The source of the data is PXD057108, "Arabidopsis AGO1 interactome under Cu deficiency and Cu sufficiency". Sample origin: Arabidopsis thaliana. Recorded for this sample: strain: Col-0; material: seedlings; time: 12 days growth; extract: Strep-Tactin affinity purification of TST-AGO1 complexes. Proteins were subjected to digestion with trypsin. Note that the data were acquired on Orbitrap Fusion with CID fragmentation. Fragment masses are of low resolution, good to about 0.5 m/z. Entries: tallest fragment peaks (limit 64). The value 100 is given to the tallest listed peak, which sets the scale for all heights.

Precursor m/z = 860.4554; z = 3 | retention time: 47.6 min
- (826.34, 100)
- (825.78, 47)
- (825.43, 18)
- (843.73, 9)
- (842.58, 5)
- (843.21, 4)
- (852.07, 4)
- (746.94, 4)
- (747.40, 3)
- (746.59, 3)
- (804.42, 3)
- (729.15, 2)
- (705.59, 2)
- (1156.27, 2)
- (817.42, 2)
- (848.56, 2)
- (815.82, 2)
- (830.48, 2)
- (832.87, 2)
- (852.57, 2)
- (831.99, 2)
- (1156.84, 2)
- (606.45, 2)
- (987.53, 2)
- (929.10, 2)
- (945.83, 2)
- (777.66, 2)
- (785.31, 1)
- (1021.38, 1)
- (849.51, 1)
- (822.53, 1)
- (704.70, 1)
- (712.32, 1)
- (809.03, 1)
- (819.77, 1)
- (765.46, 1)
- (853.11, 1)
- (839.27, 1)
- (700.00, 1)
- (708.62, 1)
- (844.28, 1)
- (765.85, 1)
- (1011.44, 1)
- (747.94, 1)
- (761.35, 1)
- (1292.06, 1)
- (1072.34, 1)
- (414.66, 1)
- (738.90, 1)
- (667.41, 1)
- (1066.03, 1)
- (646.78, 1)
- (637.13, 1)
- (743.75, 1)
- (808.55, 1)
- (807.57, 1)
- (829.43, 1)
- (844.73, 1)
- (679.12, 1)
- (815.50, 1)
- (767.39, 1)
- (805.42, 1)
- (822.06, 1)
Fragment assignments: 825.78: y22-H2O+++
Peptide call: SLIGSTEPIYILDGNNRVAYDLR, 60% / something unlisted, 40%
Neutral mass: 2578.344 Da